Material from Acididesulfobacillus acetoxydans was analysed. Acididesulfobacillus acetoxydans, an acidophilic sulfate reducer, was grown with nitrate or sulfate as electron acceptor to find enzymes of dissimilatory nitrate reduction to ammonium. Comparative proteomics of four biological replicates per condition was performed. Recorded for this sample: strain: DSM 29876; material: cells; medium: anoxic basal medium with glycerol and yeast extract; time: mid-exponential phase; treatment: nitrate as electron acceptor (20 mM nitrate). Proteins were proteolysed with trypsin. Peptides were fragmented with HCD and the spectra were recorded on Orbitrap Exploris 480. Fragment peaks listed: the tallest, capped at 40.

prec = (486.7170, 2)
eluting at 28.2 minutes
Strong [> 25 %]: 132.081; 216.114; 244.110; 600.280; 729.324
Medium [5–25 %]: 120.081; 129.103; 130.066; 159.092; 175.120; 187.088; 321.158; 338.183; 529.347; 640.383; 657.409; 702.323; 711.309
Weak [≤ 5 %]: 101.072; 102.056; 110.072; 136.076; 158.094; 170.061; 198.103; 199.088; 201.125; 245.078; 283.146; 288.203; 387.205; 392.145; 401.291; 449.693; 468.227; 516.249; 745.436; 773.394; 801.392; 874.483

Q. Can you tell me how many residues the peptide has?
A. It has 7 residues.

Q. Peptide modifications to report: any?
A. None.

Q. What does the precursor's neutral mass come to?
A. Take the m/z, subtract 1.00728, multiply what remains by 2, and you get 971.419 Da.

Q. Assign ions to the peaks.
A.
y1 +R 175.120
y2 +Y 338.183
y4 +DF 600.280
y5 +E 729.324
b2 +GW 244.110
y1-17 158.094
y2-17 321.158
y3-17 468.227
y5-18 711.309
y6-17^2 449.693
a2 216.114
int. ED 245.078
int. EDF 392.145
Imm-E 102.056
Imm-F 120.081
Imm-Y 136.076
Imm-W 159.092

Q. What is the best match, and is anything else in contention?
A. {"GWEDFYR": "98%"}
Another precursor seems to contribute: TEREWVQQLLR/3 at m/z 486.60, with y2 288.203, y3 401.291, y4 529.347, y5 657.409, b5 702.323, b6 801.392